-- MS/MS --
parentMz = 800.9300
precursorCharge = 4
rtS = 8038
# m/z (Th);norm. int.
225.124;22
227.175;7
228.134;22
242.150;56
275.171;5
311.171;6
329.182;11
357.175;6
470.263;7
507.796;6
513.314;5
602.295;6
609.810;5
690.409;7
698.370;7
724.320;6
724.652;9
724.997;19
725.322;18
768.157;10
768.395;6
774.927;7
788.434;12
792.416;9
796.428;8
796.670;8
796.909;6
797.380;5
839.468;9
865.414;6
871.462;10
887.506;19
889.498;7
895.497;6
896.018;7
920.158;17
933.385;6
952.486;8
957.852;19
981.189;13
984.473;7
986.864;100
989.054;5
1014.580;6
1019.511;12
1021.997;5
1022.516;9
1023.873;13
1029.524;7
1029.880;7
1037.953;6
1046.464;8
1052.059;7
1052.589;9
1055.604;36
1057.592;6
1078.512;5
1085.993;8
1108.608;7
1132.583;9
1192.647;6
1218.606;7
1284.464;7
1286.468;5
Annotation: y4 (513.314), y9 (1055.604), y10 (1192.647), y14++ (774.927), y16++ (895.497), y19++ (1052.059), y20++ (1108.608), y24+++ (920.158), y25+++ (957.852), y26+++ (986.864), y27+++ (1029.524), b2 (242.150), b3 (329.182), b8 (984.473), b2-NH3 (225.124), b3-H2O (311.171), prec-NH3++++ (796.428)
Peptide call: LQSLFEEHLQGQLQTLAAHPIANFPLQR with an M+1 precursor
Confidence: 60%
Alternatives: LQSLFEEHLQGQLQ[+0.9840]TLAAHPIANFPLQR (10%); LQSLFEEHLQGQ[+0.9840]LQTLAAHPIANFPLQR (10%); LQSLFEEHLQ[+0.9840]GQLQTLAAHPIANFPLQR (10%)
Source protein: Nucleolar protein 9 (NOP9, Q86U38); Position in protein: 344-371

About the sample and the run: Sample: Homo sapiens. The sample: material: glioblastoma cell line cells. How were the ions fragmented? By HCD.